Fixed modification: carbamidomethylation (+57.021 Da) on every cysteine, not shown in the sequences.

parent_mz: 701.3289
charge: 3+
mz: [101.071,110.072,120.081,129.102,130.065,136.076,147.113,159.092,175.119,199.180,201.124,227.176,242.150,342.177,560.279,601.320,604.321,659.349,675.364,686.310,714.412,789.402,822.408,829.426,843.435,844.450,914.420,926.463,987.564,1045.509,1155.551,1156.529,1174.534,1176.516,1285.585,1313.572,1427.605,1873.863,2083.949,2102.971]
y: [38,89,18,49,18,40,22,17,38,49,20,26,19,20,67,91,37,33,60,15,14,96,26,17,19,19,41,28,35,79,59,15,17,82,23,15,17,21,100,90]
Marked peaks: y1 at 175.119; y5 at 604.321; y6 at 675.364; y7 at 789.402; y8 at 926.463; y16 at 1873.863; b8 at 914.420; b10 at 1176.516; b11 at 1313.572; b12 at 1427.605; y11-18 at 1285.585; a2 at 201.124; immonium Q at 101.071; immonium H at 110.072; immonium F at 120.081
Peptide: IDGLREDDFDHNAGMIQR
Match confidence: 0.90
Alternatives: n/a
Chemical formula: C87H136N28O31S; Theoretical neutral mass: 2100.9647 Da; Matched intensity: 39%; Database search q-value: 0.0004

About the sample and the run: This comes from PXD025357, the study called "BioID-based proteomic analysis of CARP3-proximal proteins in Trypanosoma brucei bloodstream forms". The sample comes from Trypanosoma brucei. Sample details: material: cells; time: bloodstream form. Proteolysis: trypsin. MS/MS acquired on Q Exactive. Fragment peaks have been charge-reduced to 1+ wherever their charge could be determined.